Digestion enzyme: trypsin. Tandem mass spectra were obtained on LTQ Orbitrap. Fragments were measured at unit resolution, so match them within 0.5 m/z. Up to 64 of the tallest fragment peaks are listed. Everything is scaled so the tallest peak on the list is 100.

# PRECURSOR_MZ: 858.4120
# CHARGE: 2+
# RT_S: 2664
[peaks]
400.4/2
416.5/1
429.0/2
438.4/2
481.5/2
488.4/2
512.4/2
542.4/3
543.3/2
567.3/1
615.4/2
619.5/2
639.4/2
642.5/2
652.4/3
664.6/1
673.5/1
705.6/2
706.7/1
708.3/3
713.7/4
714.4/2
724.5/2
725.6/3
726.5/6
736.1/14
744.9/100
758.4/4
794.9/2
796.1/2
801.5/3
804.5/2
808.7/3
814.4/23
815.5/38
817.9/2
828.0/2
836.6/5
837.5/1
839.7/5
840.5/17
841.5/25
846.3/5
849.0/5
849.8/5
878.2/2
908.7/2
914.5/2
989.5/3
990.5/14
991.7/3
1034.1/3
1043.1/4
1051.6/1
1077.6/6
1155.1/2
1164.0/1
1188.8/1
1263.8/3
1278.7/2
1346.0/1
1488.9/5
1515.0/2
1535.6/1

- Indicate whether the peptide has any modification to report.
  Yes. To report: carbamidomethylation on C14 and a heavy SILAC label on R15.

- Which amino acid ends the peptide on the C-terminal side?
  That is arginine (R).

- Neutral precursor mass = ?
  1714.809 Da, obtained as 2 × (m/z − 1.00728).

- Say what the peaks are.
  y(3) 438.4; y(6) 725.6; y(9) 990.5; y(10) 1077.6; y(11) 1263.8; y(13) 1488.9; y(13) 2+ 744.9; b(6) 726.5; b(12) 1278.7; y(13)-H2O 2+ 736.1

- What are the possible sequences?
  {"VQPQWSPPAGTEPC[+57.0215]R[+6.0201]": "high"}

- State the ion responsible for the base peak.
  The peak at m/z 744.9 comes from y(13) 2+, that is, the last 13 residues (PQWSPPAGTEPCR), charge 2+.

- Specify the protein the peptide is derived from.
  Cysteine--tRNA ligase, cytoplasmic (Cars1, Q9ER72), residues 97 to 111.

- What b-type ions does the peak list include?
  b6 and b12.

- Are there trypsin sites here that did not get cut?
  Missed sites: 0.